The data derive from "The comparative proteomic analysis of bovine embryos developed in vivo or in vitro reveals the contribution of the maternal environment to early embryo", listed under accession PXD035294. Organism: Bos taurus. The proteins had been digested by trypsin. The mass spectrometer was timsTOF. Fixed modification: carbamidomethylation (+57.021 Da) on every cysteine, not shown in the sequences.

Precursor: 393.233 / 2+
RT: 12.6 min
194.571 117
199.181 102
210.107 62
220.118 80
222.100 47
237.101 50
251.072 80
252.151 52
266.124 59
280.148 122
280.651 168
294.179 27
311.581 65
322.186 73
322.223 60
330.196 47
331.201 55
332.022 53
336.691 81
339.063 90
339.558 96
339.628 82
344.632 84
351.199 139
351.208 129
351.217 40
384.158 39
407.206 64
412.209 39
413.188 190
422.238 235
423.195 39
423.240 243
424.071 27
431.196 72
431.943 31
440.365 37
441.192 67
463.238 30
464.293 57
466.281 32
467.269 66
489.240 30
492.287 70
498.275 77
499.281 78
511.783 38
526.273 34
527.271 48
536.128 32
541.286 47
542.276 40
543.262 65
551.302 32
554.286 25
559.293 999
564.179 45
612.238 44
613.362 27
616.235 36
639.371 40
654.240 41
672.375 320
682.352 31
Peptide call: LLHAGFK
Probability: 0.95
Molecular formula: C38H60N10O8
Theoretical neutral mass: 784.4596 Da
Observed mass: 784.451 Da
Order not fixed by the main ion series: F6-K7
Identified fragments:
559.293: y5
672.375: y6
422.238: y4
413.188: internal HAGF
351.199: y3
280.148: y5²⁺
199.181: a2
336.691: y6²⁺
322.186: internal LHA
492.287: b5
266.124: internal HAG
464.293: a5
294.179: y2